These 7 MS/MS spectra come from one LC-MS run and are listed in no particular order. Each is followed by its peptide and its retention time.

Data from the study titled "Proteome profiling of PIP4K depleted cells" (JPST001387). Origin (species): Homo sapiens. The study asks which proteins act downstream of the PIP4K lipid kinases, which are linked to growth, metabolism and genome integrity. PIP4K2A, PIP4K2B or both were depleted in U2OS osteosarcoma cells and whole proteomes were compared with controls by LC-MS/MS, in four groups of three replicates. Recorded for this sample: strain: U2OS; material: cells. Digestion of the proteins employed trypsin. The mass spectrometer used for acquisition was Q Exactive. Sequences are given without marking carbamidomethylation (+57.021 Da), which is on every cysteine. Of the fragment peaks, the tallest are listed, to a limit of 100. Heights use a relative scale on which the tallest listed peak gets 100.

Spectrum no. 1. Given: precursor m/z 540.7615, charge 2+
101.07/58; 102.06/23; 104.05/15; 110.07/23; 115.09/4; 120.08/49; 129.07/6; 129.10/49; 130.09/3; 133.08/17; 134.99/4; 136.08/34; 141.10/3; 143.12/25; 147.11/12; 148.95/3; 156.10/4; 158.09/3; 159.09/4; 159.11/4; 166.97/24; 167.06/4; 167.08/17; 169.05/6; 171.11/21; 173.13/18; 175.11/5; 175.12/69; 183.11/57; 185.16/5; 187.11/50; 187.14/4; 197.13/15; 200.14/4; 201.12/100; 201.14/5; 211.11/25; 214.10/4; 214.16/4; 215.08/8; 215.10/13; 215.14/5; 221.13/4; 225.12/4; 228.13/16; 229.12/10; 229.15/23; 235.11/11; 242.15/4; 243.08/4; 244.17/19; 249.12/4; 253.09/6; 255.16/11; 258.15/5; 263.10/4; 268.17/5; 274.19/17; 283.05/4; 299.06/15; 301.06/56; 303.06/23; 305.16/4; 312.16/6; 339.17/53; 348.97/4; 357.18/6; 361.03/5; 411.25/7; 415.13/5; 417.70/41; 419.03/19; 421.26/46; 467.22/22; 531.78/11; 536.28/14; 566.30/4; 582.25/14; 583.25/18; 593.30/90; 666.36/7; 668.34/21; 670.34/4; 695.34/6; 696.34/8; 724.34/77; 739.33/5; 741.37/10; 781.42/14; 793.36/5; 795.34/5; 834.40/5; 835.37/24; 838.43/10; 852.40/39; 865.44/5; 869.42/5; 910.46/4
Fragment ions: 175.12 is y1 +R, 274.19 is y2 +V, 421.26 is y3 +F, 536.28 is y4 +D, 593.30 is y5 +G, 724.34 is y6 +M, 852.40 is y7 +Q, 229.12 is b2 +EV, 357.18 is b3 +Q, 158.09 is y1-NH3, 834.40 is y7-H2O, 835.37 is y7-NH3, 417.70 is y7-H2O++, 211.11 is b2-H2O, 339.17 is b3-H2O, 102.06 is a1, 201.12 is a2, 200.14 is int VQ-CO, 228.13 is int VQ, 235.11 is int DF-CO, 263.10 is int DF, 101.07 is imm(Q), 104.05 is imm(M), 120.08 is imm(F)
Plausible peptides:
* EVQMGDFVR	0.99
Eluted at 55.4 min

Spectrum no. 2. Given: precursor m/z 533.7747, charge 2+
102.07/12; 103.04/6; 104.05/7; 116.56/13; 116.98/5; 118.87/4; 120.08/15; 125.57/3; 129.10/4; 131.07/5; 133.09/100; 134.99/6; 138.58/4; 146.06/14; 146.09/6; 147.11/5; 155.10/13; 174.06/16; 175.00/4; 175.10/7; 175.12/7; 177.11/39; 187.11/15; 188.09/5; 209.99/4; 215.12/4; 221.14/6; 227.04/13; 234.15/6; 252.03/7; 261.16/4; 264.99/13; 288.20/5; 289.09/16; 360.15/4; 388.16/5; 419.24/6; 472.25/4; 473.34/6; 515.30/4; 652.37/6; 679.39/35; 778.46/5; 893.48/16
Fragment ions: 175.12 is y1 +R, 288.20 is y2 +I, 419.24 is y3 +M, 679.39 is y5 +FL, 778.46 is y6 +V, 893.48 is y7 +D, 174.06 is b1 +[Acetyl]-M, 289.09 is b2 +D, 388.16 is b3 +V, 515.30 is y4-NH3, 146.06 is a1, 360.15 is a3, 104.05 is imm(M), 120.08 is imm(F)
Plausible peptides:
* [Acetyl]-MDVFLMIR	0.99
Eluted at 160.7 min

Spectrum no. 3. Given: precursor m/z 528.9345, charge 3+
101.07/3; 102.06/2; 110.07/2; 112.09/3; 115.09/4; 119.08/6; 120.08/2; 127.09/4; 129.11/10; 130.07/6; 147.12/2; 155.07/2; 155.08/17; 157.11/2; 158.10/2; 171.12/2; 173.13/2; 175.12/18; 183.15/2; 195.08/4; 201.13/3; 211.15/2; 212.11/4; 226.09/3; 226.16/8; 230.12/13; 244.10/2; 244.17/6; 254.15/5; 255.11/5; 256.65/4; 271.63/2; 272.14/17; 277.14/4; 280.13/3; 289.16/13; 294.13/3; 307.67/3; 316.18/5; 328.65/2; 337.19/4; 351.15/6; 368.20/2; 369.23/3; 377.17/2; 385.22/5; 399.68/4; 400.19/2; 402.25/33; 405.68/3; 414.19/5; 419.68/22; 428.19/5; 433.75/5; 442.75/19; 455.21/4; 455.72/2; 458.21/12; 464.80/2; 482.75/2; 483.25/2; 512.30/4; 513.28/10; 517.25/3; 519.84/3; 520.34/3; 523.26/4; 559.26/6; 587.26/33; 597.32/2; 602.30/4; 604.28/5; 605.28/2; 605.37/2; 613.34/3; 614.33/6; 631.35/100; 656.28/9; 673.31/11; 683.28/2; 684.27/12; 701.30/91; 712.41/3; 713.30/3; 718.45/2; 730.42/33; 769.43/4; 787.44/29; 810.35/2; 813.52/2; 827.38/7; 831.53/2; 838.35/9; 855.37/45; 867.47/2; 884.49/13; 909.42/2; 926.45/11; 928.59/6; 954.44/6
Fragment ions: 289.16 is y2 +NR, 402.25 is y3 +L, 631.35 is y5 +TQ, 316.18 is y5++, 730.42 is y6 +V, 787.44 is y7 +G, 884.49 is y8 +P, 442.75 is y8++, 272.14 is b2 +RD, 458.21 is b3 +W, 587.26 is b4 +E, 294.13 is b4++, 701.30 is b5 +N, 351.15 is b5++, 399.68 is b6++ +P, 855.37 is b7 +G, 428.19 is b7++, 954.44 is b8 +V, 385.22 is y3-NH3, 513.28 is y4-NH3, 613.34 is y5-H2O, 614.33 is y5-NH3, 307.67 is y5-NH3++, 712.41 is y6-H2O, 769.43 is y7-H2O, 867.47 is y8-NH3, 433.75 is y8-H2O++, 683.28 is b5-H2O, 684.27 is b5-NH3, 838.35 is b7-NH3, 419.68 is b7-NH3++, 673.31 is a5, 827.38 is a7, 926.45 is a8, 523.26 is p-NH3+++, 254.15 is int PGV, 483.25 is int PGVTQ
Plausible peptides:
* RDWENPGVTQLNR	0.99
Eluted at 33.9 min

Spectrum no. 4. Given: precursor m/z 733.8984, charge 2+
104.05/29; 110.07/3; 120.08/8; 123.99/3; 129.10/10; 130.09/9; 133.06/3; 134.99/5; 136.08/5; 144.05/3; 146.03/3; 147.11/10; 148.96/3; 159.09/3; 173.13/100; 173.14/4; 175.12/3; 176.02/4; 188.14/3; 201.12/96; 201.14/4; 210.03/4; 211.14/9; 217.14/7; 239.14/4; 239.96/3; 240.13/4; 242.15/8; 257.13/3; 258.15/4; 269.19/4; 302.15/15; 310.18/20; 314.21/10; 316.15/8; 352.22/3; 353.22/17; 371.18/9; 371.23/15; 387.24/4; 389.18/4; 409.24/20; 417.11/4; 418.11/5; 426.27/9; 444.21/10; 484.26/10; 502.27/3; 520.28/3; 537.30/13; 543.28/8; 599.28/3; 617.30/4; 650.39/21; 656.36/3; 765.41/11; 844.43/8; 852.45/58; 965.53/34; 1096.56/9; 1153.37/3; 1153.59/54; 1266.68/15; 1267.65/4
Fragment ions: 147.11 is y1 +K, 310.18 is y2 +Y, 409.24 is y3 +V, 537.30 is y4 +Q, 650.39 is y5 +L, 765.41 is y6 +D, 852.45 is y7 +S, 965.53 is y8 +L, 1096.56 is y9 +M, 1153.59 is y10 +G, 1266.68 is y11 +L, 201.12 is b2 +SL, 314.21 is b3 +L, 371.23 is b4 +G, 502.27 is b5 +M, 129.10 is y1-H2O, 130.09 is y1-NH3, 520.28 is y4-NH3, 353.22 is b4-H2O, 484.26 is b5-H2O, 173.13 is a2, 242.15 is int LQ, 302.15 is int LGM, 316.15 is int LSD, 389.18 is int GMLS, 444.21 is int SDLQ, 104.05 is imm(M), 136.08 is imm(Y)
Plausible peptides:
* SLLGMLSDLQVYK	0.99
Eluted at 147.2 min

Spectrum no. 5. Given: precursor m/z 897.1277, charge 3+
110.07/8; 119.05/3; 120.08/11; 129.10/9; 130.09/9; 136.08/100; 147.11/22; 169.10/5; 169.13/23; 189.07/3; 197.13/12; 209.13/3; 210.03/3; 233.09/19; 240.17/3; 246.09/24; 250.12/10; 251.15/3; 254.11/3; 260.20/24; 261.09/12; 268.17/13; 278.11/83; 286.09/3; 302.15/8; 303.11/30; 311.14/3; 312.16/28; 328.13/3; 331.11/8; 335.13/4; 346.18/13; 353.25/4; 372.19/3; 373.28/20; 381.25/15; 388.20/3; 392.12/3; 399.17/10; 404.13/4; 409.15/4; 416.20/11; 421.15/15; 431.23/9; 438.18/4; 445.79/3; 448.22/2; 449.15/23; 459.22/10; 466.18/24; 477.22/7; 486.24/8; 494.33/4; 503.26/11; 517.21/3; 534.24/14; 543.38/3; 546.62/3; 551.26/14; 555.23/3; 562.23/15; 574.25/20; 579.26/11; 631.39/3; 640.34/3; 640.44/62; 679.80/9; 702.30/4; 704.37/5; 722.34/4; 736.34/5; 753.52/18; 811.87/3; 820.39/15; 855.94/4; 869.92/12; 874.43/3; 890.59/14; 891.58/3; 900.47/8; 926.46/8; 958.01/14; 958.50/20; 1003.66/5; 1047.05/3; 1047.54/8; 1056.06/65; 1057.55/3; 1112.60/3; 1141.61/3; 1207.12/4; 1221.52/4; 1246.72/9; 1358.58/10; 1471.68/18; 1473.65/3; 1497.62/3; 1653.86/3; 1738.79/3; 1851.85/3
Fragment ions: 147.11 is y1 +K, 260.20 is y2 +L, 373.28 is y3 +I, 543.38 is y5 +AV, 640.44 is y6 +P, 753.52 is y7 +L, 445.79 is y8++ +H, 1003.66 is y9 +L, 958.01 is y16++, 1056.06 is y18++ +PV, 1112.60 is y19++ +L, 278.11 is b2 +YN, 409.15 is b3 +M, 466.18 is b4 +G, 579.26 is b5 +L, 129.10 is y1-H2O, 130.09 is y1-NH3, 1047.05 is y18-H2O++, 1047.54 is y18-NH3++, 261.09 is b2-NH3, 392.12 is b3-NH3, 449.15 is b4-NH3, 562.23 is b5-NH3, 250.12 is a2, 438.18 is a4, 551.26 is a5, 169.10 is int PA, 169.13 is int PV-CO, 189.07 is int MG, 197.13 is int PV, 246.09 is int NM, 251.15 is int LH, 268.17 is int GLP, 302.15 is int MGL, 303.11 is int NMG, 312.16 is int PVD, 381.25 is int LPAV, 416.20 is int NMGL, 459.22 is int PVDF, 494.33 is int PAVIL, 574.25 is int PVDFD, 110.07 is imm(H), 120.08 is imm(F), 136.08 is imm(Y)
Plausible peptides:
* YNMGLPVDFDQYNELHLPAVILK	0.99
Eluted at 148.9 min

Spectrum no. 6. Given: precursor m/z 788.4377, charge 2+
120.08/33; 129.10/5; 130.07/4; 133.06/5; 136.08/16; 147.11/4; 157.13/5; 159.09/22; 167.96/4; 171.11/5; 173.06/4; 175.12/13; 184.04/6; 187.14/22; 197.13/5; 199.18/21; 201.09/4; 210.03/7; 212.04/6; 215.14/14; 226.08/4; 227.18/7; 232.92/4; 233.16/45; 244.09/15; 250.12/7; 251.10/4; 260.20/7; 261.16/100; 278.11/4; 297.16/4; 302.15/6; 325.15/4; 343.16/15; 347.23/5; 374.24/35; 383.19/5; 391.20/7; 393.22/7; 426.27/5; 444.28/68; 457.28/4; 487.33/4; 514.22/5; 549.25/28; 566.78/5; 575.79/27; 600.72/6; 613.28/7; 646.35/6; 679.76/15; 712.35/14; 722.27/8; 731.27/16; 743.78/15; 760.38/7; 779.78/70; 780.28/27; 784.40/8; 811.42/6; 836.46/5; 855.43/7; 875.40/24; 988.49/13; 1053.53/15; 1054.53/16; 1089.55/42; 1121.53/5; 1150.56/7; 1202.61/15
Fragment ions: 147.11 is y1 +K, 260.20 is y2 +L, 347.23 is y3 +S, 444.28 is y4 +P, 646.35 is y6 +SD, 760.38 is y7 +N, 875.40 is y8 +D, 988.49 is y9 +L, 1089.55 is y10 +T, 1202.61 is y11 +I, 261.16 is b2 +IF, 374.24 is b3 +L, 487.33 is b4 +I, 129.10 is y1-H2O, 426.27 is y4-H2O, 233.16 is a2, 187.14 is int IT-CO, 197.13 is int IT-H2O, 199.18 is int LI-CO, 215.14 is int IT, 227.18 is int LI, 343.16 is int LDN, 120.08 is imm(F)
Plausible peptides:
* IFLITLDNSDPSLK	0.99
Eluted at 132.0 min

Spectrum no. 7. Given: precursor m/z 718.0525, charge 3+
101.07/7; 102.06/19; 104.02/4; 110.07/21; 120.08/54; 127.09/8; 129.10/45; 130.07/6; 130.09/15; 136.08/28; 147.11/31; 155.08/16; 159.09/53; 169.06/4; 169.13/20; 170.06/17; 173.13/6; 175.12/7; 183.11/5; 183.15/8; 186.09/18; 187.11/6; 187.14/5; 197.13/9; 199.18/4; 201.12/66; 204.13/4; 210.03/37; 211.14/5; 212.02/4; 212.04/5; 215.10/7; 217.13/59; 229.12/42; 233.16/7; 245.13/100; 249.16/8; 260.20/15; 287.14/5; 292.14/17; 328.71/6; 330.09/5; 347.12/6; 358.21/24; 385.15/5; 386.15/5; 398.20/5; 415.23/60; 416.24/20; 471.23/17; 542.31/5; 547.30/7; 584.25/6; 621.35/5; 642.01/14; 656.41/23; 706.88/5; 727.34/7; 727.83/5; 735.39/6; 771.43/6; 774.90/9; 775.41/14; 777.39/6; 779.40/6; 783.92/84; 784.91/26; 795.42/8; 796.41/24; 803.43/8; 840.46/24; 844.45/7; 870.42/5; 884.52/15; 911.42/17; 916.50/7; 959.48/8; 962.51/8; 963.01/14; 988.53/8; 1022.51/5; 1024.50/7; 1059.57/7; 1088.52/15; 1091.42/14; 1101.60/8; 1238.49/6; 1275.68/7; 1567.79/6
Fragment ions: 147.11 is y1 +K, 204.13 is y2 +G, 415.23 is y4 +PN, 656.41 is y6 +LK, 328.71 is y6++, 771.43 is y7 +D, 884.52 is y8 +L, 1275.68 is y11 +YEV, 706.88 is y12++ +H, 735.39 is y13++ +G, 783.92 is y14++ +P, 840.46 is y15++ +L, 962.51 is y17++ +PF, 642.01 is y17+++, 229.12 is b2 +VE, 129.10 is y1-H2O, 130.09 is y1-NH3, 187.11 is y2-NH3, 398.20 is y4-NH3, 774.90 is y14-H2O++, 775.41 is y14-NH3++, 1022.51 is b9-H2O, 796.41 is b14-H2O++, 201.12 is a2, 127.09 is int PG-CO, 155.08 is int PG, 183.15 is int LP-CO, 211.14 is int LP, 217.13 is int PF-CO, 245.13 is int PF, 292.14 is int PGH, 358.21 is int PFL, 584.25 is int PGHYE, 102.06 is imm(E), 110.07 is imm(H), 120.08 is imm(F), 136.08 is imm(Y), 963.01 is y17++ iso1
Plausible peptides:
* VEPFLPGHYEVLDLKPNGK	0.99
Eluted at 91.0 min